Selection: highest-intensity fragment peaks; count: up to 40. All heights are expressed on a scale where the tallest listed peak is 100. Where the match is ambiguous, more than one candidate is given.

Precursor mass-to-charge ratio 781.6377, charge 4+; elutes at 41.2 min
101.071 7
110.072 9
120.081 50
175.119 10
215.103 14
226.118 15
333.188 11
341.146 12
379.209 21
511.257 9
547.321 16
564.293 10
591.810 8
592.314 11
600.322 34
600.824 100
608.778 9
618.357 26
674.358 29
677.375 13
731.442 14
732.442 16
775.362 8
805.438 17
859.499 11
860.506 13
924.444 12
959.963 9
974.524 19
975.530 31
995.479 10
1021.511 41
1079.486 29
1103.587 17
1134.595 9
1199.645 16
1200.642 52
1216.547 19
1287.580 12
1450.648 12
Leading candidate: RPYFLQSELAAGQLVYAHGGGGTQQDGFR, secure
Mods: none | Protein: Chondroitin sulfate proteoglycan 4 (Cspg4, Q8VHY0) | Protein positions: 1776-1804 | Species: Mus musculus
Annotated peaks:
| m/z | ion |
|---|---|
| 175.119 | y1 |
| 379.209 | y3 |
| 1079.486 | y11 |
| 1216.547 | y12 |
| 608.778 | y12^2+ |
| 1287.580 | y13 |
| 1450.648 | y14 |
| 775.362 | y15^2+ |
| 924.444 | y18^2+ |
| 959.963 | y19^2+ |
| 995.479 | y20^2+ |
| 564.293 | b4 |
| 677.375 | b5 |
| 805.438 | b6 |
| 1021.511 | b8 |
| 511.257 | b8^2+ |
| 1134.595 | b9 |
| 101.071 | Q immonium |
| 110.072 | H immonium |
| 120.081 | F immonium |

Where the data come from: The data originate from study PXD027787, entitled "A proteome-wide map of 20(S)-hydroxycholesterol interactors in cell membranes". Organism: Mus musculus. Experimental condition: strain: NIH3T3; material: cell lysate; extract: biotinylated 20(S)-hydroxycholesterol probe pulldown. Proteins were cut into peptides with trypsin. Fragmentation: HCD.